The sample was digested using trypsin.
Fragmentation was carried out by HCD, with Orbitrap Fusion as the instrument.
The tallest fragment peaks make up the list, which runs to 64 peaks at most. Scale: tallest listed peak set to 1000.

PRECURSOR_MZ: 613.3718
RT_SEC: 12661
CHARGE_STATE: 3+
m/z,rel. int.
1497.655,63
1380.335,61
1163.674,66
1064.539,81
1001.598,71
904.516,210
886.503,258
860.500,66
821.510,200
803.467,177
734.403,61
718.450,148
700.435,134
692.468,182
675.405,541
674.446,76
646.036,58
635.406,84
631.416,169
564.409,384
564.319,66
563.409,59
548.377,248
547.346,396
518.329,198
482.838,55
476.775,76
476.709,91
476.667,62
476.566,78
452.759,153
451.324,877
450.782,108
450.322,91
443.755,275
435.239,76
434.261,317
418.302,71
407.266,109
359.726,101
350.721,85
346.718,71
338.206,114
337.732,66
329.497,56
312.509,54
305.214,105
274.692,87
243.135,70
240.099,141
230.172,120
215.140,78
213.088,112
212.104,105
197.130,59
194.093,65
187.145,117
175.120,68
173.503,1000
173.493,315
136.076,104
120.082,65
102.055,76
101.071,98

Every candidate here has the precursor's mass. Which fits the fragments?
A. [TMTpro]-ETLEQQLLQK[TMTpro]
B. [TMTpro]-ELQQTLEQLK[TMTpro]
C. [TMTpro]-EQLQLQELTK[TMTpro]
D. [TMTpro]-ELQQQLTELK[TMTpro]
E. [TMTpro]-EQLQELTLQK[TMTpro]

Choice B ([TMTpro]-ELQQTLEQLK[TMTpro]). Ion matches (b and y): 3 for A, 10 for B, 6 for C, 8 for D and 7 for E.

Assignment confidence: 90%
Annotation: 101.071 [imm(Q)] | 102.055 [imm(E)] | 305.214 [intact tag] | 434.261 [b1] | 451.324 [y1] | 518.329 [y6(2+)] | 547.346 [b2] | 564.409 [y2] | 675.405 [b3] | 692.468 [y3] | 803.467 [b4] | 821.510 [y4] | 886.503 [b5-18] | 904.516 [b5]